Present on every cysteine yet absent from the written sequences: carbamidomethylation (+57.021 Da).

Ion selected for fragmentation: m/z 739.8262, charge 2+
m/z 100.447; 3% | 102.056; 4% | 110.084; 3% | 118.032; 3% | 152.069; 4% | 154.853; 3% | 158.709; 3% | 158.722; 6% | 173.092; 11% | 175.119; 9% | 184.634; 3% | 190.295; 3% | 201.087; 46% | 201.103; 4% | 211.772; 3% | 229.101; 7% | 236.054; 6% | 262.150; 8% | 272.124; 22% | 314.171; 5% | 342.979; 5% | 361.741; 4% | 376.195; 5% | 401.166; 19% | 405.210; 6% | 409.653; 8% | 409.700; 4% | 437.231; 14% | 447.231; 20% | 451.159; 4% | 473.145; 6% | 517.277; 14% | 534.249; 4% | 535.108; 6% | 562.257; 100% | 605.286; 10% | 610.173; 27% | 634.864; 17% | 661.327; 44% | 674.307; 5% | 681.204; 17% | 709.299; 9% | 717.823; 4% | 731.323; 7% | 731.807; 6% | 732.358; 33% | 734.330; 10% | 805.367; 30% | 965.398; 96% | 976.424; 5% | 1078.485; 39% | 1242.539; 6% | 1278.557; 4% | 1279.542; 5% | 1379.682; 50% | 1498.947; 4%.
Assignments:
ion	m/z
y1	175.119
y3	405.210
y4	534.249
y5	605.286
y6	734.330
y7	805.367
y8	965.398
y9	1078.485
y11	1278.557
b2	201.087
b3	272.124
b4	401.166
a2	173.092
int AEL	314.171
immonium E	102.056
Putative peptide: AEAELCAEAEETR
Confidence: 99%
Mods: only the fixed ones; Theoretical neutral mass: 1477.6355 Da; Precursor mass error: +1.6 ppm; Intensity explained: 39%; Bonds covered: 10 of 12; Taxon: Homo sapiens; Precursor neutral mass: 1477.638 Da; Stretches of unproven order: A1-E2, E11-T12

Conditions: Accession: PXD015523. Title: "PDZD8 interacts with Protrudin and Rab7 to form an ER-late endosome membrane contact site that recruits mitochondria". The analysed material came from Homo sapiens. Experimental condition: strain: HCT116; material: cells; treatment: DSP crosslinking; extract: immunoprecipitation, on-bead tryptic digest. Proteins were subjected to digestion with trypsin. Instrument | Q Exactive Plus. Charge deconvolution was applied to those fragments whose charge was readable.